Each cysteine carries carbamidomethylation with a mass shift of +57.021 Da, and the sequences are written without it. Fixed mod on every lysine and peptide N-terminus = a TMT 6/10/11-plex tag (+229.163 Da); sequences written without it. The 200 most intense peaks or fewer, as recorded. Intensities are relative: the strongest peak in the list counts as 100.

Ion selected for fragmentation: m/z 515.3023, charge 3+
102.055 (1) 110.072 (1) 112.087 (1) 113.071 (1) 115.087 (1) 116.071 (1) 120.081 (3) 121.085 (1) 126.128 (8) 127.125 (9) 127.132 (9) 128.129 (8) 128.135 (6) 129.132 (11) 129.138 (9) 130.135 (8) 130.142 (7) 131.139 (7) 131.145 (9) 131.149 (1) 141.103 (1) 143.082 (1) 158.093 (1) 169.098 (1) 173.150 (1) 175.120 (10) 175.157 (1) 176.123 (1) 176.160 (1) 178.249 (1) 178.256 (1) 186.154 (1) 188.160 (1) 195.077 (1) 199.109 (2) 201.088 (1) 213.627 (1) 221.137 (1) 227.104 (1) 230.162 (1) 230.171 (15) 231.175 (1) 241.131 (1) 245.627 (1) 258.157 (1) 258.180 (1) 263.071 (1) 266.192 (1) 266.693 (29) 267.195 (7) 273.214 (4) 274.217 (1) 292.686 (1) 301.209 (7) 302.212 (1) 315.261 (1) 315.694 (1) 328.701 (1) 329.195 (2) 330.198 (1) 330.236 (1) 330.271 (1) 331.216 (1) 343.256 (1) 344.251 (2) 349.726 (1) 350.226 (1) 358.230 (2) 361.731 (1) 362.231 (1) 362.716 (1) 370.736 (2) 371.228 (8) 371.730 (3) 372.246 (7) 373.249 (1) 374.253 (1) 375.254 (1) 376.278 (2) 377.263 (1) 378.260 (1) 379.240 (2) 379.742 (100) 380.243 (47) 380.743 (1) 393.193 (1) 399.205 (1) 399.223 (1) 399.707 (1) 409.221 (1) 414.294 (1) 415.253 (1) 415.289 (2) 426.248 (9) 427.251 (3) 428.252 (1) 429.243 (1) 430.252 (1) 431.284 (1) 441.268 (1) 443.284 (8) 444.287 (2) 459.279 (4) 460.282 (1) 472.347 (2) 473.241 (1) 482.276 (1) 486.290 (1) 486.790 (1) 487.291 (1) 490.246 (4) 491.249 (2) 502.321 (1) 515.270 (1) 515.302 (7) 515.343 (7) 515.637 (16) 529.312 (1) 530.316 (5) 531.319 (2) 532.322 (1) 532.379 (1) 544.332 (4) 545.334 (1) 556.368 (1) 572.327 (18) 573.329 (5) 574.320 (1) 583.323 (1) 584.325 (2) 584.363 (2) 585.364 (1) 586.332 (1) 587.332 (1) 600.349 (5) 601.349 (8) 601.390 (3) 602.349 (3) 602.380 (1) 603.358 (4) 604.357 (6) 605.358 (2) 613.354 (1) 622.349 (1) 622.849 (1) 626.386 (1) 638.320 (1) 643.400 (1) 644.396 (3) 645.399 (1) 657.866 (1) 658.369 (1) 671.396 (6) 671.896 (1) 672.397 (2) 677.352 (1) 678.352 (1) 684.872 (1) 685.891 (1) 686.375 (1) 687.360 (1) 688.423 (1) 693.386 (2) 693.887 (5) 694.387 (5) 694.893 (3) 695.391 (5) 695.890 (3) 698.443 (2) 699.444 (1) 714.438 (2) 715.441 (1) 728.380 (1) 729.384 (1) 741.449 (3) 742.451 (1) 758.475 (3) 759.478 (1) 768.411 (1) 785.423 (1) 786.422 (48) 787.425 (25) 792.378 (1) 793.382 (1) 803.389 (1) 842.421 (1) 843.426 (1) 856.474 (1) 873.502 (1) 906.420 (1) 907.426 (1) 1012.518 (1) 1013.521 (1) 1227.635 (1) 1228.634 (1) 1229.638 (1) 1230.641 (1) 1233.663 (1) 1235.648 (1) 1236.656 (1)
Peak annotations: imm. E 102.055 | imm. R-NH3 112.087 | internal-AA-CO 115.087 | tag reporter 126.128 | tag reporter 127.125 | tag reporter 127.132 | tag reporter 128.129 | tag reporter 128.135 | tag reporter 129.132 | tag reporter 129.138 | tag reporter 130.135 | tag reporter 130.142 | tag reporter 131.139 | tag reporter 131.145 | tag reporter 131.149 | internal-AA 143.082 | y1-NH3 158.093 | y1 175.120 | y1 M+1 176.123 | internal-PE-CO 199.109 | internal-AE 201.088 | internal-PE 227.104 | whole tag 230.171 | whole tag M+1 231.175 | y2-NH3^2 258.180 | y2^2 266.693 | y2^2 M+1 267.195 | a1 273.214 | a1 M+1 274.217 | b1 301.209 | b1 M+1 302.212 | y3^2 331.216 | a2 344.251 | y4-H2O^2 370.736 | y4-NH3^2 371.228 | y4-NH3^2 M+1 371.730 | b2 372.246 | b2 M+1 373.249 | y4^2 379.742 | y4^2 M+1 380.243 | y4^2 M+2 380.743 | a3 415.289 | b3 443.284 | b3 M+1 444.287 | y6^2 486.790 | y6^2 M+1 487.291 | parent^3 515.302 | y2 532.379 | a4 544.332 | a4 M+1 545.334 | b4 572.327 | b4 M+1 573.329 | internal-PEK 584.363 | internal-PEK M+1 585.364 | y9^2 622.349 | y9^2 M+1 622.849 | a5 643.400 | y3-NH3 644.396 | y3-NH3 M+1 645.399 | b5 671.396 | b5 M+1 672.397 | y4-NH3 741.449 | y4-NH3 M+1 742.451 | y4 758.475 | y4 M+1 759.478 | b6-H2O 768.411 | b6 786.422 | b6 M+1 787.425 | y5-NH3 856.474 | y5 873.502 | b8 1012.518 | b8 M+1 1013.521
Best match: AAAEVDPEKR (confidence 0.99)
Molecular formula: C61[13C]8H116N16[15N]2O21
Share of listed intensity explained: 71%
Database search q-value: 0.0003
Species: Desulfitobacterium hafniense
Residues the ladder does not order: none

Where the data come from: The analysed material came from Desulfitobacterium hafniense DCB-2. Conditions of this sample: strain: DCB-2; material: cells; extract: OFF-Gel peptide fraction; fraction: 03. The sample was digested using trypsin. Instrument used: Orbitrap Fusion Lumos. Fragmentation used: HCD.